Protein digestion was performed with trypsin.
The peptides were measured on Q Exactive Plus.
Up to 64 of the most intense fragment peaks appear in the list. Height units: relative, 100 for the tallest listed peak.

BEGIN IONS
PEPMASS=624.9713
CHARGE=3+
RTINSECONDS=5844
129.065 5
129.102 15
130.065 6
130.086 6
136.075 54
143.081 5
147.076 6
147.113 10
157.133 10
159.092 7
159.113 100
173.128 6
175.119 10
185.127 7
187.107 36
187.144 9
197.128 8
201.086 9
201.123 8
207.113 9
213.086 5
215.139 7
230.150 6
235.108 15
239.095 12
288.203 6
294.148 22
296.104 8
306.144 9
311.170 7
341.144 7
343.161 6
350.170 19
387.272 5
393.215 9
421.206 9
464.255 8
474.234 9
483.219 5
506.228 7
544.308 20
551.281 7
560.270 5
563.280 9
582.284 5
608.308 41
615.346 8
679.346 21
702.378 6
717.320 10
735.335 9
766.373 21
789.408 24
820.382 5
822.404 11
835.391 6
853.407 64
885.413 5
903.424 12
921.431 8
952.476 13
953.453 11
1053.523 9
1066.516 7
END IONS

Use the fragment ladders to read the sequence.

The precursor at m/z 624.9713 with charge 3+ has a neutral mass of 1871.892 Da.

y ions in order from the C-terminus, measured from water plus a proton (19.018):
y1 147.113: +128.095 = K
y2 294.148: +147.035 = M(+15.99)
y3 393.215: +99.067 = V
y4 464.255: +71.040 = A
y5 551.281: +87.026 = S
y6 608.308: +57.027 = G
y7 679.346: +71.038 = A
y8 766.373: +87.027 = S
y9 853.407: +87.034 = S
y10 952.476: +99.069 = V
y11 1053.523: +101.047 = T
The last y ion falls 819.38 short of MH+, which corresponds to a gap that this step does not resolve

The b-ion series, read from the N-terminus, with a start of 1.007 (one proton):
b2 187.107: +186.100 = a gap, perhaps S + V
b3 350.170: +163.063 = Y
b4 421.206: +71.036 = A
b6 563.280: +142.074 = maybe A + A
b8 820.382: +257.102 = a gap, perhaps A + W, or E + Q
b9 921.431: +101.049 = T

Sequence with mass gaps: [186.100 Da]YA[142.074 Da][257.102 Da]TVSSAGSAVM[+15.9949]K.

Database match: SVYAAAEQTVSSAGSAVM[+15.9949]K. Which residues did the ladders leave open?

Gap 186.100 -> SV (186.100)
Gap 142.074 -> AA (142.074)
Gap 257.102 -> EQ (257.101)
Its calculated mass is 1871.893 Da, and the precursor gives 1871.892.

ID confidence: secure
Fragment matches: {"internal AG": 129.065, "y1-H2O": 129.102, "y1-NH3": 130.086, "imm(Y)": 136.075, "internal AA": 143.081, "y1": 147.113, "a2": 159.113, "internal TV-CO": 173.128, "b2": 187.107, "internal AE": 201.086, "internal TV": 201.123, "internal YA-CO": 207.113, "y2-CH4SO": 230.150, "internal YA": 235.108, "y2": 294.148, "internal YAA": 306.144, "internal AAAE": 343.161, "b3": 350.170, "y3": 393.215, "b4": 421.206, "y4": 464.255, "b5-H2O": 474.234, "y6-CH4SO": 544.308, "y5": 551.281, "b6": 563.280, "y12-H2O^2": 582.284, "y6": 608.308, "y7-CH4SO": 615.346, "y7": 679.346, "y8-CH4SO": 702.378, "y8": 766.373, "y9-CH4SO": 789.408, "b8": 820.382, "y9-H2O": 835.391, "y9": 853.407, "b9-H2O": 903.424, "b9": 921.431, "y10": 952.476, "y11": 1053.523}